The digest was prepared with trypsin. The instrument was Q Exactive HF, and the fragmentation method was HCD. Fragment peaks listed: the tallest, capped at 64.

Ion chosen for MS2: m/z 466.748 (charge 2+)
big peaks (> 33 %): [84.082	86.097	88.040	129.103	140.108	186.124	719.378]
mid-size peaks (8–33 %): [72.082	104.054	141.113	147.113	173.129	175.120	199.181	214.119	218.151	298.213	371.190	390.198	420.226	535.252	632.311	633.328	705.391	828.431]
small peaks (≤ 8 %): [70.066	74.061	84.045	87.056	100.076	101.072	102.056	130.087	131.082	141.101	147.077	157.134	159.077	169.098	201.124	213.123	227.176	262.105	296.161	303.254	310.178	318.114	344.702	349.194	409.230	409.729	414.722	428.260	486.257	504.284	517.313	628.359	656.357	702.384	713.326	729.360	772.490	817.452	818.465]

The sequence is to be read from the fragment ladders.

Since the precursor at m/z 466.748 has charge 2+, its neutral mass is 931.481 Da.

y series, read from the C-terminus, beginning at water plus a proton (19.018):
y1 147.113: +128.095 = K
y2 218.151: +71.038 = A
y3 349.194: +131.043 = M
y4 420.226: +71.032 = A
y5 535.252: +115.026 = D
y 719.378: +184.126 = perhaps A + L/I (order unknown)
Last y ion to whole peptide (MH+): 213.11 = perhaps G + R, or N + V (order unknown)

Result: [gap 213.11][gap 184.126]DAMAK, incomplete where a mass is shown.

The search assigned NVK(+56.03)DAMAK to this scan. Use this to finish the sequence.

Gap 213.11 -> NV (213.111)
Gap 184.126 -> K(+56.03) (184.121)
Whole peptide: calculated 931.480 Da, measured 931.481.

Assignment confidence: 90%
Peak annotations: Imm-V (72.082), Imm-K-NH3 (84.082), a1+ (87.056), Imm-D (88.040), Imm-M (104.054), y1-H2O+ (129.103), y1-NH3+ (130.087), y1+ (147.113), a2+ (186.124), y2-NH3+ (201.124), b2+ (214.119), y2+ (218.151), internal-DAM (318.114), y3+ (349.194), y7++ (409.729), y4+ (420.226), y5+ (535.252), y6+ (719.378)